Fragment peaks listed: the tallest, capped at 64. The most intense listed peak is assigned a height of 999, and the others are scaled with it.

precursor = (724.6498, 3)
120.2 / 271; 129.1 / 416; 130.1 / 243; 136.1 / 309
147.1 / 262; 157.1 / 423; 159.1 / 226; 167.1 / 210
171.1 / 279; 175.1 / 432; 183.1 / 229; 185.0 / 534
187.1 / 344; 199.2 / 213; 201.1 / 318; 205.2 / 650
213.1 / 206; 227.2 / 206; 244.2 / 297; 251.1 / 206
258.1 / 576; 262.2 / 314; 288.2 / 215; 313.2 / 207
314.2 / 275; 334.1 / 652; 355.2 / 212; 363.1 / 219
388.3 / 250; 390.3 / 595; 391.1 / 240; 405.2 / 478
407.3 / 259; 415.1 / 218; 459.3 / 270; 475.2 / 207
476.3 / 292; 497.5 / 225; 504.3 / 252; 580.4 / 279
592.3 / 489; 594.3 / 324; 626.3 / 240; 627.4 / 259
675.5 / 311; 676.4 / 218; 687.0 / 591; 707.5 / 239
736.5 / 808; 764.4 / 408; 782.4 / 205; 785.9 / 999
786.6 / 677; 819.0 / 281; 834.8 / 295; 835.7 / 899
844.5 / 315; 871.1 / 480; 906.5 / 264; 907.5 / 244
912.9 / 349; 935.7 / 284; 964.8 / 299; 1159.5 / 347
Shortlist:
#1 FGEAVVVGRPGS[+79.9663]GDGDSDQSR: 0.98
PTMs: phosphorylation on S12; Formula: C85H135N28O37P; Calculated mass: 2170.9281 Da; Bonds covered: 9 of 20; Taxon: Mus musculus; Measured neutral mass: 2170.928 Da
Labelled peaks:
120.2  imm(F)
157.1  y1-H2O+
175.1  y1+
187.1  b2-H2O+
205.2  b2+
244.2  y2-H2O+
262.2  y2+
334.1  b3+
390.3  y3+
405.2  b4+
476.3  a5+
504.3  b5+
580.4  y12-H3PO4++
592.3  y5+
687.0  y14-H3PO4++
707.5  y13++ or y6+
764.4  y7+
834.8  y16++ or b17++
871.1  y18-H3PO4++
935.7  y19-H3PO4++

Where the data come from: Organism of origin: Mus musculus. Source instrument: Orbitrap Fusion Lumos. Fragments were measured at unit resolution, so match them within 0.5 m/z.